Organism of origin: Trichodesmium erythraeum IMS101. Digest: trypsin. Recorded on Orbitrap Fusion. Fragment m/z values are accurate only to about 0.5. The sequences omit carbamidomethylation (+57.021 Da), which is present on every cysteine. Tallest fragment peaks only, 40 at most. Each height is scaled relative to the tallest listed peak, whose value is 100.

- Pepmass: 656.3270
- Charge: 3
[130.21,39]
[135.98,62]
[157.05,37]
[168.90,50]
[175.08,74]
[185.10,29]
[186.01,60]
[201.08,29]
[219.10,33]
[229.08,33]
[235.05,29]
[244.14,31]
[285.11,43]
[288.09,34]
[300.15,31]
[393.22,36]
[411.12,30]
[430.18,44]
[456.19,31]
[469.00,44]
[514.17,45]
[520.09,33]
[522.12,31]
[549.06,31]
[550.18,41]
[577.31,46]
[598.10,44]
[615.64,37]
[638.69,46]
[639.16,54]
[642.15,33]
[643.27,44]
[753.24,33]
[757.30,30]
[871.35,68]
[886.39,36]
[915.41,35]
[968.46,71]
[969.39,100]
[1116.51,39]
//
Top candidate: GQVAYFSMDPNNELLLR (confident, 99%)
PTMs: none
Formula: C87H135N23O27S
Error: -1.4 ppm
Share of listed intensity explained: 39%
Bonds covered: 11 of 16
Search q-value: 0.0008
Protein: Cyanophycin synthetase (Tery_1965, Q113V7)
Species: Trichodesmium erythraeum
Residues the ladder does not order: G1-Q2, A4-S7, M8-D9
Labelled peaks: 135.98: immonium Y, 157.05: y1-H2O, 175.08: y1, 186.01: b2, 201.08: y3 2+, 285.11: b3, 288.09: y2, 514.17: y4, 549.06: b10 2+, 643.27: y5, 753.24: b7, 757.30: y6, 871.35: y7, 968.46: y8